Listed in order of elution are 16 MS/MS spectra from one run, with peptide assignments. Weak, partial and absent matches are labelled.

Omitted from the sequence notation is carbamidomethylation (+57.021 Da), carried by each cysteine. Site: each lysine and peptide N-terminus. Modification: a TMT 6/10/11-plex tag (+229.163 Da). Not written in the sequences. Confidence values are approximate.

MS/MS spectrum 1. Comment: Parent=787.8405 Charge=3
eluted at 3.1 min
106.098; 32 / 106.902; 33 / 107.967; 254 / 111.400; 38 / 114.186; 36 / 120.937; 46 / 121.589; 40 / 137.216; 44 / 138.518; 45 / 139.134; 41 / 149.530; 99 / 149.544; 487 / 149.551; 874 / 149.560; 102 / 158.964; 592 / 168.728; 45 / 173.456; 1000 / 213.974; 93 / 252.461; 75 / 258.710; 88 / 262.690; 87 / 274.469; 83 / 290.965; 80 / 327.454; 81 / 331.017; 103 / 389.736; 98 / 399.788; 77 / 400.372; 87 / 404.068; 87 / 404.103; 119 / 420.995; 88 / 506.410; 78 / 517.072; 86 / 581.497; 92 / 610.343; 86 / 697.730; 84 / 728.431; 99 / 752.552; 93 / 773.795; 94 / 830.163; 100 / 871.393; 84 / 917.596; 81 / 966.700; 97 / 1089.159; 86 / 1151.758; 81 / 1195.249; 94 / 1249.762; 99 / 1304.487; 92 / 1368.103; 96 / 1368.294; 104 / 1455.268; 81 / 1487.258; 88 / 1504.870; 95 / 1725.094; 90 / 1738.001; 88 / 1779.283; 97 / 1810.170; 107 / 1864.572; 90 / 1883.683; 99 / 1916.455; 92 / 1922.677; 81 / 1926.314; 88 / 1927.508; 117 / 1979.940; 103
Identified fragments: nothing assigned
Best candidate: no confident match

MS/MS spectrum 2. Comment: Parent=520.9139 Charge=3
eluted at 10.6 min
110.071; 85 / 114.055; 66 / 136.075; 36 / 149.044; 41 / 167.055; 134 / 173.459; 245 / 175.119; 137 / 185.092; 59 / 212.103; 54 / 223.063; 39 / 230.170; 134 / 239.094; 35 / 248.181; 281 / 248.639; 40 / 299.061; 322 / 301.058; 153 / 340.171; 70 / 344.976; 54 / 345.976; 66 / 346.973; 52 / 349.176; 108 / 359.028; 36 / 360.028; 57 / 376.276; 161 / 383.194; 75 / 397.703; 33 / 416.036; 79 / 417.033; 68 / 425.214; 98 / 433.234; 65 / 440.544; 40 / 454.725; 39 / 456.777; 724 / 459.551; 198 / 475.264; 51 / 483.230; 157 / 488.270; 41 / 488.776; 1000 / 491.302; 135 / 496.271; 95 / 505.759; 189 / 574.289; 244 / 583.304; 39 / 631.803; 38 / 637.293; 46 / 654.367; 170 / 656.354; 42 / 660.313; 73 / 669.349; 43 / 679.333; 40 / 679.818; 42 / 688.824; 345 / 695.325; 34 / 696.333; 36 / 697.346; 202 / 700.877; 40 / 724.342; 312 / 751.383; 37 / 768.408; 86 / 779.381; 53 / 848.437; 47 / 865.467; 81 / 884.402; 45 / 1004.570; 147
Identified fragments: nothing assigned
Best candidate: unknown

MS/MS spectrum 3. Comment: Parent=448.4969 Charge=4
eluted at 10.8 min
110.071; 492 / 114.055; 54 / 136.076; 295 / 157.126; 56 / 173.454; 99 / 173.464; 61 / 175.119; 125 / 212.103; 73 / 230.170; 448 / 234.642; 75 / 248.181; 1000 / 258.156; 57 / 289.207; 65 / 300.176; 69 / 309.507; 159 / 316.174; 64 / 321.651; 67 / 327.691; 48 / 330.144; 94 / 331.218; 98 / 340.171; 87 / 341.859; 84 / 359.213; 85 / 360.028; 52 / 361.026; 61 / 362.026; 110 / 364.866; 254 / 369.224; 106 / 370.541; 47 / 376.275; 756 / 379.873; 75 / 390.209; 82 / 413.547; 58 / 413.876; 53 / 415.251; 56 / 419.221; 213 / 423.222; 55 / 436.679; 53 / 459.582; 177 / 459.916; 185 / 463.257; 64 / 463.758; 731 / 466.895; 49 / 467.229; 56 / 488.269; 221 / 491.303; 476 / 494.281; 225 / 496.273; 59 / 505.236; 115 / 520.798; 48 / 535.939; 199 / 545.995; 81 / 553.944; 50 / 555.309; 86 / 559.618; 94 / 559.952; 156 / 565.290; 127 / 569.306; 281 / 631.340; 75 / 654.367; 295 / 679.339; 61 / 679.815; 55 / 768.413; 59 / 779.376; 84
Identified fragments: nothing assigned
Best candidate: no confident match

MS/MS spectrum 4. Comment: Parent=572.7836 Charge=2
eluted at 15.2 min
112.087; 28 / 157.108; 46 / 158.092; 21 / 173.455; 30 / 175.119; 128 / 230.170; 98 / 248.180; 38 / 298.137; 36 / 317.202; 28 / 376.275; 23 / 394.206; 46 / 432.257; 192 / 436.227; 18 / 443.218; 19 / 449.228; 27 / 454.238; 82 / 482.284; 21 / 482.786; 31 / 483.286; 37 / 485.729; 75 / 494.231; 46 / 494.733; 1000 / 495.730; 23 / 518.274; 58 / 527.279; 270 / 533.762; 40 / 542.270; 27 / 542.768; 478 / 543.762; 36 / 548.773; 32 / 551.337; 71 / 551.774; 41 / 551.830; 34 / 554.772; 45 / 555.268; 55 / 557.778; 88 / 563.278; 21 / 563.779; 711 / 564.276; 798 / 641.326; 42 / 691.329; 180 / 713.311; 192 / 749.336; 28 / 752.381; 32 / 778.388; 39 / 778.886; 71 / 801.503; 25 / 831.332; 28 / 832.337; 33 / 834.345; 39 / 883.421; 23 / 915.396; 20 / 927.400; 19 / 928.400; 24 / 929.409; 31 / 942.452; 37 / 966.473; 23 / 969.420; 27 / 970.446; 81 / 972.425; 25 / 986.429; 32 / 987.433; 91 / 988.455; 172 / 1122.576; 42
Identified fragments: 175.119 is y1 | 317.202 is b1 | 518.274 is b3 | 752.381 is b5 | 883.421 is b6 | 970.446 is b7 | 157.108 is y1-H2O | 158.092 is y1-NH3 | 942.452 is a7 | 563.779 is parent-H2O++ | 564.276 is parent-NH3++ | 112.087 is immonium R-NH3 | 230.170 is cleaved tag
Best candidate: SNSSFMSR (confidence 55%) / other (confidence 45%)

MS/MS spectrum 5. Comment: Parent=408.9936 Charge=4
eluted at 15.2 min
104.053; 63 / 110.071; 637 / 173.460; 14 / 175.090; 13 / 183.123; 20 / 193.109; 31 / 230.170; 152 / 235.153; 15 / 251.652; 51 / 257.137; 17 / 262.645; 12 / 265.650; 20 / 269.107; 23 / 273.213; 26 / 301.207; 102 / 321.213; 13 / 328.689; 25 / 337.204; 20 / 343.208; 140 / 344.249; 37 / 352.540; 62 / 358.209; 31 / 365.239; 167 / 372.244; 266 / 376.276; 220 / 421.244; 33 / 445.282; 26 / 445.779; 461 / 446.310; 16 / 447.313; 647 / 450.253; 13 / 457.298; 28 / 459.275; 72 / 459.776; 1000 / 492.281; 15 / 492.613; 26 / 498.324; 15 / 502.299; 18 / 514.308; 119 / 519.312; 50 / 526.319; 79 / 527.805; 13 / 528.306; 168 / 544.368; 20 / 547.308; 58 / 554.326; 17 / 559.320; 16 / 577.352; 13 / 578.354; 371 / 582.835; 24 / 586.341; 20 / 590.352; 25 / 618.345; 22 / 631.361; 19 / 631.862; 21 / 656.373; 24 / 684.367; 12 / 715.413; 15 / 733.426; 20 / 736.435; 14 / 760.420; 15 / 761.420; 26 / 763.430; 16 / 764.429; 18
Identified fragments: nothing assigned
Best candidate: not identified

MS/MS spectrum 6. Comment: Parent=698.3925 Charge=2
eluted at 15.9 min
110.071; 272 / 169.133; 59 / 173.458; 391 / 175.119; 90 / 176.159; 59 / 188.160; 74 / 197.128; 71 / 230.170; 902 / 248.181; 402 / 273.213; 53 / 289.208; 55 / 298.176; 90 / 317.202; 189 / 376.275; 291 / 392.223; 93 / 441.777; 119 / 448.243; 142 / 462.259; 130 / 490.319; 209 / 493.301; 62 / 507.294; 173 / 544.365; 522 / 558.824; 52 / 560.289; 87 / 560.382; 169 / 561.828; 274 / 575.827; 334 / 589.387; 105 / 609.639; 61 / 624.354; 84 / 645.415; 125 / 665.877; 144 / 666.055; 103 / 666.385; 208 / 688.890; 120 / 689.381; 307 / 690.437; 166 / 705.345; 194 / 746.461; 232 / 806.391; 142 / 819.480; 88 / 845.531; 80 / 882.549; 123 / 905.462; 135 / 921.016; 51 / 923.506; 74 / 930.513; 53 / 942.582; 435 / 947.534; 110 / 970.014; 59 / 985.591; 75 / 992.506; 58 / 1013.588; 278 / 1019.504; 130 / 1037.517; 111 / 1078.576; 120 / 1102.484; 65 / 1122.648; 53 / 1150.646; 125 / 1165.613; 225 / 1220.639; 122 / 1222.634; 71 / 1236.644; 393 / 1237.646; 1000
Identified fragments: nothing assigned
Best candidate: no confident match

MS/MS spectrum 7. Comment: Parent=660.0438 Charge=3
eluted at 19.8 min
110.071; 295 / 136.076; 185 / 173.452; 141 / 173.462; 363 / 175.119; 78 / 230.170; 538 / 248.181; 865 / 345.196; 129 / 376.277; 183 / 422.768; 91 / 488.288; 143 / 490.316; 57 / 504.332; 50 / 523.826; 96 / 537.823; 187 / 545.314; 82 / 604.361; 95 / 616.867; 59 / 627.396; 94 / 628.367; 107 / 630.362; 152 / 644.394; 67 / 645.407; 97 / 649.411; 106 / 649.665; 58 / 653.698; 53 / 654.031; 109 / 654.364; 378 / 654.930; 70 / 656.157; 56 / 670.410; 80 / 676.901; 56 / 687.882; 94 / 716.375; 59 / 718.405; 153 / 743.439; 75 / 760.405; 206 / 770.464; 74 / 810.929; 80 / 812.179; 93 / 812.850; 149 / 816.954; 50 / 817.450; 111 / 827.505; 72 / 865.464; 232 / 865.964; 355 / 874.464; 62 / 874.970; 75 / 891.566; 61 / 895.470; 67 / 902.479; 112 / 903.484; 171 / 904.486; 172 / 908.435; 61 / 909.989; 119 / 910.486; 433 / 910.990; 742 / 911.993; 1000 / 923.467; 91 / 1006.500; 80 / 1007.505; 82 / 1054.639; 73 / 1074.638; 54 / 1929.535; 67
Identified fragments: 376.277 is y1 | 490.316 is y2 | 604.361 is y3 | 718.405 is y4 | 904.486 is y5 | 422.768 is b3++ | 488.288 is b4++ | 1074.638 is b5 | 537.823 is b5++ | 687.882 is b7++ | 827.505 is b3-NH3 | 654.364 is parent-NH3+++ | 230.170 is cleaved tag
Best candidate: QKEMVWNNNK (confidence 98%)
Formula: C79[13C]12H147N20[15N]3O23S; Explained intensity: 21%; Backbone bonds with an ion: 7 of 9; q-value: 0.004

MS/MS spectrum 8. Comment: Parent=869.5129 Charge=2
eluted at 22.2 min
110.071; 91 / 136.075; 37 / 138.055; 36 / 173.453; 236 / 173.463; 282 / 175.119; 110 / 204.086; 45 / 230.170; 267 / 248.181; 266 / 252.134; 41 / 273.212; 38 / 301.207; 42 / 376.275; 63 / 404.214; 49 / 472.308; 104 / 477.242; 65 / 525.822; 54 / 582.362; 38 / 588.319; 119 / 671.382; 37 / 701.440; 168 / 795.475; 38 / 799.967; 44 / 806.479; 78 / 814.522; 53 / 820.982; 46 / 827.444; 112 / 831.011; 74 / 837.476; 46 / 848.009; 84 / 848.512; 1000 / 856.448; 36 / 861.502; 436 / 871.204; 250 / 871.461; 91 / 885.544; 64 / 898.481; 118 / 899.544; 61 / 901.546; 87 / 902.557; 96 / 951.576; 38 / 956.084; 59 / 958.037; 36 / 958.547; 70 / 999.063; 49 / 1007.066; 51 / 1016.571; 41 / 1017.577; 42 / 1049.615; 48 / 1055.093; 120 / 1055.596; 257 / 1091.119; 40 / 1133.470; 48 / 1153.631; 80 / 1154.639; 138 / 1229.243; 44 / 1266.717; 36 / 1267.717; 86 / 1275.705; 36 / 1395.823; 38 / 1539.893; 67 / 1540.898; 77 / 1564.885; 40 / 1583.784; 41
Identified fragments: nothing assigned
Best candidate: unidentified

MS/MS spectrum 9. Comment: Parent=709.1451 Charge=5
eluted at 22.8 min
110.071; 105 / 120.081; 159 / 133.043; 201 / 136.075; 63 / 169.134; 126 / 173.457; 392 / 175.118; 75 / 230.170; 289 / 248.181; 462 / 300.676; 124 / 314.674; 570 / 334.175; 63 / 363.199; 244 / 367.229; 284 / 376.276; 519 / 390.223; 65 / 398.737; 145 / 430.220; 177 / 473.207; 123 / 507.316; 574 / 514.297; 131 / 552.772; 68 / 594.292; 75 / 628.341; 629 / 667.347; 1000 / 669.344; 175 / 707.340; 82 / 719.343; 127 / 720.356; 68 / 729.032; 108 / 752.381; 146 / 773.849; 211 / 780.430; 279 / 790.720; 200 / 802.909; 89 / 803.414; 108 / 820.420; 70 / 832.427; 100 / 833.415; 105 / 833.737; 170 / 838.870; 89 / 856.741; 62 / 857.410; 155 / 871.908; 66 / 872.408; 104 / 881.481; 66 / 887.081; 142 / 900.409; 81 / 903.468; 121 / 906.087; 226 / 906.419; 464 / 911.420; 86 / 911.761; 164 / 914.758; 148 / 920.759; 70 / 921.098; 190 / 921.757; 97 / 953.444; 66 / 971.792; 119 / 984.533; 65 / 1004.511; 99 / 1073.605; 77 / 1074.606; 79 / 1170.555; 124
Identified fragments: nothing assigned
Best candidate: no reliable match

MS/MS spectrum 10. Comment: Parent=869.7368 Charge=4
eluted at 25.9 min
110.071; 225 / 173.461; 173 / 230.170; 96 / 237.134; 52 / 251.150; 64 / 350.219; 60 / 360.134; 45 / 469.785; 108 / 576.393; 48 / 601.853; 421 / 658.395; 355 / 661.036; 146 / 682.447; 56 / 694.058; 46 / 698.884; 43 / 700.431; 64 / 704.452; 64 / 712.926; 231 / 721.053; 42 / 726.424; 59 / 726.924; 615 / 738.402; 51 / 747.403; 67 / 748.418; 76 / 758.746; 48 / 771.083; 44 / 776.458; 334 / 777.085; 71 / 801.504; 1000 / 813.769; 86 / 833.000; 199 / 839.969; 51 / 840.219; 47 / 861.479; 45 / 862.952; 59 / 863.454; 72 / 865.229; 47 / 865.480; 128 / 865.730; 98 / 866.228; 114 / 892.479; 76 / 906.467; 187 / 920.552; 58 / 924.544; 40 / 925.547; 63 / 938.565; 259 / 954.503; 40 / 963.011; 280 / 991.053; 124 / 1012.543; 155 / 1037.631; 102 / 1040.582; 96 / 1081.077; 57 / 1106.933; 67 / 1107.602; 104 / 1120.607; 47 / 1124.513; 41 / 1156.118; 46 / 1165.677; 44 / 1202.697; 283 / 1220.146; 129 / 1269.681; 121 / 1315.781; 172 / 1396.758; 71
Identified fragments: nothing assigned
Best candidate: no reliable match

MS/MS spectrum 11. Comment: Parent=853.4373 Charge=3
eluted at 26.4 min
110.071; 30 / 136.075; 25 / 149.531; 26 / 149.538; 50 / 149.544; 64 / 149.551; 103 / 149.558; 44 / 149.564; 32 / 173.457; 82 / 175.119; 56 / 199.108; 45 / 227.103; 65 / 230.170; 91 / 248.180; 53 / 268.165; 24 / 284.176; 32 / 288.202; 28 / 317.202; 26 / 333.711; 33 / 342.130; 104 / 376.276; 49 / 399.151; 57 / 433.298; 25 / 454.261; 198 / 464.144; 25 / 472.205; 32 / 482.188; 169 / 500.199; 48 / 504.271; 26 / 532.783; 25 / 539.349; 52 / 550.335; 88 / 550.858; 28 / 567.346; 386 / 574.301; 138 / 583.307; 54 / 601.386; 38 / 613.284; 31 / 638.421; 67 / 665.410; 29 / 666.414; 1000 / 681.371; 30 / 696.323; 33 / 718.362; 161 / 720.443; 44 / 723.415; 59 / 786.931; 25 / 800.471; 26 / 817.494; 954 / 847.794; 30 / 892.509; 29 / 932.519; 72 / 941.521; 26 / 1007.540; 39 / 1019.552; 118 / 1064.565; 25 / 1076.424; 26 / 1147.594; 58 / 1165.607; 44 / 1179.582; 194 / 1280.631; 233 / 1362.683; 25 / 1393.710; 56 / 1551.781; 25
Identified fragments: nothing assigned
Best candidate: not identified

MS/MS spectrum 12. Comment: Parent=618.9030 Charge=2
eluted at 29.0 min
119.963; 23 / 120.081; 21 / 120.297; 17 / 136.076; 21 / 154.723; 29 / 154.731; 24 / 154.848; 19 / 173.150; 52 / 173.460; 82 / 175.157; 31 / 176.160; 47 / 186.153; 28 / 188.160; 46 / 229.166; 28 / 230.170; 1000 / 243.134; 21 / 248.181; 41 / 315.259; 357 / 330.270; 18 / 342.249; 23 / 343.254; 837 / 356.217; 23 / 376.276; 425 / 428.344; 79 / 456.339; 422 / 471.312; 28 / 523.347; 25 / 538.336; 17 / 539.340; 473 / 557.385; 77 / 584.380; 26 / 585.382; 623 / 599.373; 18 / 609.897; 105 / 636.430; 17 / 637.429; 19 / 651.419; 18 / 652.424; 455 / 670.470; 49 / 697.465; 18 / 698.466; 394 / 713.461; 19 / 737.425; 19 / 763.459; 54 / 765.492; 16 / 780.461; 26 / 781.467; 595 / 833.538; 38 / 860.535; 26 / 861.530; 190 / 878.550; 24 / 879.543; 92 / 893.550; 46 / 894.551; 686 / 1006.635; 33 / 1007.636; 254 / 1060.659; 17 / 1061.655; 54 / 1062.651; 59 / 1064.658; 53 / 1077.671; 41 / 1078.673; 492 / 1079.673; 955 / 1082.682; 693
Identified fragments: nothing assigned
Best candidate: not identified

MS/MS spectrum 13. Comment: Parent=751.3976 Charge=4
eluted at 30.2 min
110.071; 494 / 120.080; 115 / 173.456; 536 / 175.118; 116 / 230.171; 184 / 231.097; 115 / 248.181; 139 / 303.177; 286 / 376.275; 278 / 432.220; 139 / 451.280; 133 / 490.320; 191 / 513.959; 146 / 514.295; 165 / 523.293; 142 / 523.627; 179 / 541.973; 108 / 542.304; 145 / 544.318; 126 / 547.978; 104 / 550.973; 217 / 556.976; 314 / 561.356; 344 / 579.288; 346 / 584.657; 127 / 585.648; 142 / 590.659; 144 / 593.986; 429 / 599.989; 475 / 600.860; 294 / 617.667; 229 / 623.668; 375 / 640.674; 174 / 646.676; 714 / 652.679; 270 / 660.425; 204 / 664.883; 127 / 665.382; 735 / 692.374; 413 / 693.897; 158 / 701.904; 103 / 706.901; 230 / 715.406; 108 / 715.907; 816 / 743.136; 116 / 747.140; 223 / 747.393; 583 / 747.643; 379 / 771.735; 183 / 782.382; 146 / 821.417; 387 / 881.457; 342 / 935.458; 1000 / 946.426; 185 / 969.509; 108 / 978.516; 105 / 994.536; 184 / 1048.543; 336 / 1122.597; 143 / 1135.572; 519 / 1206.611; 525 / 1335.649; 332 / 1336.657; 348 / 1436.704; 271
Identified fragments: nothing assigned
Best candidate: unassigned

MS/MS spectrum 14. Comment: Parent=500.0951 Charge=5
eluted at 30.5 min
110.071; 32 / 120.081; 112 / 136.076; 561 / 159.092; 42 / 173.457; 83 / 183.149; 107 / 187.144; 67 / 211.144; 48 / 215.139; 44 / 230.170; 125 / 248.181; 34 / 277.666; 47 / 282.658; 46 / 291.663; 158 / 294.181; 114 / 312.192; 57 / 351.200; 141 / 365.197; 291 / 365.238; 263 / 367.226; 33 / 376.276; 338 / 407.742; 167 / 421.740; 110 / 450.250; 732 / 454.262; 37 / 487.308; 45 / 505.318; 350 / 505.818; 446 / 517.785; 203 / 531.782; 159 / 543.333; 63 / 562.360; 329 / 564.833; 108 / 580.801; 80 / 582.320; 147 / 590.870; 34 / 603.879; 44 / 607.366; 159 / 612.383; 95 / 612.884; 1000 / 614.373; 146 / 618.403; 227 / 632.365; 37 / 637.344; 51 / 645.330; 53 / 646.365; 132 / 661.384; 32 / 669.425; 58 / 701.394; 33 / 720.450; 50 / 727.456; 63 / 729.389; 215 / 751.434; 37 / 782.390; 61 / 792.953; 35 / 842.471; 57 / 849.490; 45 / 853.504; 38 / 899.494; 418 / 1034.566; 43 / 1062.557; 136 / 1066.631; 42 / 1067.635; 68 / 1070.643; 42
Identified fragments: nothing assigned
Best candidate: no reliable match

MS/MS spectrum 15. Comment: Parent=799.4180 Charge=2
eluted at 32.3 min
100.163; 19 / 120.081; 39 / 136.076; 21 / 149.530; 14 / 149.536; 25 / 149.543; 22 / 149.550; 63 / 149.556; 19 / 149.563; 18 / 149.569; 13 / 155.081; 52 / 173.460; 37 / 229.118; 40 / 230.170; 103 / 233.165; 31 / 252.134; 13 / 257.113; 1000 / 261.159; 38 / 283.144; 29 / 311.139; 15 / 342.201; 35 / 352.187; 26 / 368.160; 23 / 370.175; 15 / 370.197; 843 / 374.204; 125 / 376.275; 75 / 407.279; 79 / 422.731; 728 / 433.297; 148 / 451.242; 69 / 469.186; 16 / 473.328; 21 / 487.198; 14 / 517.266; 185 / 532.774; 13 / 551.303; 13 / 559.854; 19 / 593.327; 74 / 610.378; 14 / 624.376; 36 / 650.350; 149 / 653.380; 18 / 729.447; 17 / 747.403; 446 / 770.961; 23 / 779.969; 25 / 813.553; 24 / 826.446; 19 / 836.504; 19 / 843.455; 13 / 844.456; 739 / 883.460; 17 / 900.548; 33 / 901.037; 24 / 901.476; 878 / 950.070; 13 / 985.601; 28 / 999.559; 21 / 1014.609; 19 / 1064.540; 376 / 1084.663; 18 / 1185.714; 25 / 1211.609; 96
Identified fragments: nothing assigned
Best candidate: no confident match

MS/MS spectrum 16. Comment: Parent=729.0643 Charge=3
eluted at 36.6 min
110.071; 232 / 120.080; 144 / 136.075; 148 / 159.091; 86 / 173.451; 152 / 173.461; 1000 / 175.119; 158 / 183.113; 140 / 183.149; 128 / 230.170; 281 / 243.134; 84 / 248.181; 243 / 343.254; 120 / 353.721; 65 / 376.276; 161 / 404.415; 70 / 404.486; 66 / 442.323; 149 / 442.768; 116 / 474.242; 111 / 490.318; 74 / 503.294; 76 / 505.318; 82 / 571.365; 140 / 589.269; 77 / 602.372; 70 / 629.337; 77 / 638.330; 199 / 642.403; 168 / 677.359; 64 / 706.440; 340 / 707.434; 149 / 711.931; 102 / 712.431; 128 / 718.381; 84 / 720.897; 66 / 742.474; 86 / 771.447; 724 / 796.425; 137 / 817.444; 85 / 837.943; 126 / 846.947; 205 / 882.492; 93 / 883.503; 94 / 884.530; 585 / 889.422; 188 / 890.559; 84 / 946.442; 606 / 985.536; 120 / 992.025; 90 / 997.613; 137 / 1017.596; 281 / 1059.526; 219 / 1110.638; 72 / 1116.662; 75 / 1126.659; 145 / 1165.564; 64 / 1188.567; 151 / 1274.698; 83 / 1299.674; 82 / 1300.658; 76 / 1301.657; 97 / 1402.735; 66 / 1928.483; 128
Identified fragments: 175.119 is y1 | 503.294 is y4 | 889.422 is y7 | 946.442 is y8 | 1059.526 is y9 | 1188.567 is y10 | 1301.657 is y11 | 571.365 is b3 | 642.403 is b4 | 771.447 is b5 | 884.530 is b6 | 997.613 is b7 | 1126.659 is b8 | 230.170 is cleaved tag
Best candidate: EVLAELLELGCPEQSLR (confidence 99%)
Formula: C92[13C]4H162N23[15N]O31S; Explained intensity: 35%; Backbone bonds with an ion: 10 of 16; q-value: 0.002

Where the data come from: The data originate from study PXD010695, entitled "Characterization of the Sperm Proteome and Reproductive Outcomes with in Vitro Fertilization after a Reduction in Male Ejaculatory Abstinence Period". Origin (species): Homo sapiens. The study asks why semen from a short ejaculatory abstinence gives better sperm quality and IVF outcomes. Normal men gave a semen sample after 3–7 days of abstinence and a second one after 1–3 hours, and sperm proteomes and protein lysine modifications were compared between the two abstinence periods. Experimental condition: material: sperm from semen; clinical group: normal. The protease here was trypsin. Note that the data were acquired on Orbitrap Fusion with HCD fragmentation.